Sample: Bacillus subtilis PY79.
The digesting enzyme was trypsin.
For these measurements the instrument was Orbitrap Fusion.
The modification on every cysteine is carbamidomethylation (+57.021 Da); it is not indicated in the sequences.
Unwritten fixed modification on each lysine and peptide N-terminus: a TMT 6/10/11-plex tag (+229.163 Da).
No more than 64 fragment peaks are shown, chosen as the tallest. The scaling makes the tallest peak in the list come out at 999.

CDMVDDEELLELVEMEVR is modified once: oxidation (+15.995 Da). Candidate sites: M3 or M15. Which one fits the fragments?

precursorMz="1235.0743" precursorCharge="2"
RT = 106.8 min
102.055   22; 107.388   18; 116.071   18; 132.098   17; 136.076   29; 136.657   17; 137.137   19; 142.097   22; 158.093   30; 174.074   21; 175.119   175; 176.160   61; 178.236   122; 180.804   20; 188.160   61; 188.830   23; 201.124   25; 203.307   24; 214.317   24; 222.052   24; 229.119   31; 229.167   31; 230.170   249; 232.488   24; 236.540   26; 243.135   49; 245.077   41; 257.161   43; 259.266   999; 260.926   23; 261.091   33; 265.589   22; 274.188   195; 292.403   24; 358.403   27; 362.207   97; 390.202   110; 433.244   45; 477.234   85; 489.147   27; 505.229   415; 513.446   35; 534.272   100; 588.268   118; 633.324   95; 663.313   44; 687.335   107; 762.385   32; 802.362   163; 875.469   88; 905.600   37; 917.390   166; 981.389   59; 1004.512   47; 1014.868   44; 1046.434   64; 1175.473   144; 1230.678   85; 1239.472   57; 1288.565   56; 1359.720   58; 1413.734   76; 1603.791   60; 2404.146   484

y4 at 534.272, y7 at 875.469 and y10 at 1230.678: consistent with M3, not with M15. The modification is located at M3, i.e. CDM[Oxidation]VDDEELLELVEMEVR.

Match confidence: very high
Peak assignments: immonium E = 102.055; y1-NH3 = 158.093; y1 = 175.119; whole tag = 230.170; y2-NH3 = 257.161; y2 = 274.188; a1 = 362.207; b1 = 390.202; a2 = 477.234; DDEE internal = 489.147; b2 = 505.229; y4 = 534.272; b3-CH4SO = 588.268; y5 = 663.313; b4-CH4SO = 687.335; y6 = 762.385; b5-CH4SO = 802.362; y7 = 875.469; b6-CH4SO = 917.390; b6 = 981.389; y8 = 1004.512; b7-CH4SO = 1046.434; b8-CH4SO = 1175.473; y10 = 1230.678; b8 = 1239.472; b9-CH4SO = 1288.565; y11 = 1359.720; y13 = 1603.791